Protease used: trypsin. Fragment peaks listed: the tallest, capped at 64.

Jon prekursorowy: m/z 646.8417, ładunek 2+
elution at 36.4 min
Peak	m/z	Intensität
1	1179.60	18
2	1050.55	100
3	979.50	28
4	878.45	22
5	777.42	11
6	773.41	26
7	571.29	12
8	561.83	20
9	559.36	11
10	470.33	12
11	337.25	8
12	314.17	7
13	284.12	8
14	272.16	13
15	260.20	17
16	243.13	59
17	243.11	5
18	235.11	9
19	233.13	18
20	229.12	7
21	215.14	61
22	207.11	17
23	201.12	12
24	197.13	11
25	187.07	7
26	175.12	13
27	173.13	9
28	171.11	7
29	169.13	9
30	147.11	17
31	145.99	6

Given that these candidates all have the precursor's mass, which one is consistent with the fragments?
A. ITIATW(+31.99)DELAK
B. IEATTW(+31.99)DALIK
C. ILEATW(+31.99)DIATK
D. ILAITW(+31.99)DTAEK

B
Matched b and y ion counts: 3 for A, 10 for B, 2 for C and 2 for D.

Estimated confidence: probable, 90%
Peak assignments: y9 = 1050.55; a2 = 215.14; b2 = 243.13; y8 = 979.50; y7 = 878.45; y10 = 1179.60; y2 = 260.20; y1 = 147.11; y5 = 559.36; y6 = 777.42; b3 = 314.17; DA internal = 187.07